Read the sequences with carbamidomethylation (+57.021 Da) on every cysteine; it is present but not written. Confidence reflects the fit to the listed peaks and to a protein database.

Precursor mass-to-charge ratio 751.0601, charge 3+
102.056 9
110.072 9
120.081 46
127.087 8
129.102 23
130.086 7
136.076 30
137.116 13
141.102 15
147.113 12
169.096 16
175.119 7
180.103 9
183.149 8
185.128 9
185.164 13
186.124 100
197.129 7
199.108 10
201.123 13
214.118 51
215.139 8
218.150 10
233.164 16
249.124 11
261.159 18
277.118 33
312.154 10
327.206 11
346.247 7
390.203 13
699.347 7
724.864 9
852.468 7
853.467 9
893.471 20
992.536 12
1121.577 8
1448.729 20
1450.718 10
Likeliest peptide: NVIFEISPTEEVGDFEVKAK
Posterior probability: 90%
Protein match: Ras GTPase-activating-like protein IQGAP1 (IQGAP1, P46940)
Residues: 1587-1606
Species: Homo sapiens
Measured neutral mass: 2250.158 Da
Peaks accounted for:
y1: 147.113
y2: 218.150
y3: 346.247
y8: 893.471
y9: 992.536
y10: 1121.577
y13: 1448.729
y13(2+): 724.864
b2: 214.118
b3: 327.206
y1-18: 129.102
y1-17: 130.086
y2-17: 201.123
a2: 186.124
internal PT: 199.108
internal IF-28: 233.164
internal FE-28: 249.124
internal IF: 261.159
internal FE: 277.118
internal IFE: 390.203
E immonium: 102.056
F immonium: 120.081

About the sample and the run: The sample under study is from Homo sapiens. Experimental condition: material: breast tumour tissue (FFPE) spiked with super-SILAC mix. Protein cleavage by trypsin. Fragmentation method: HCD.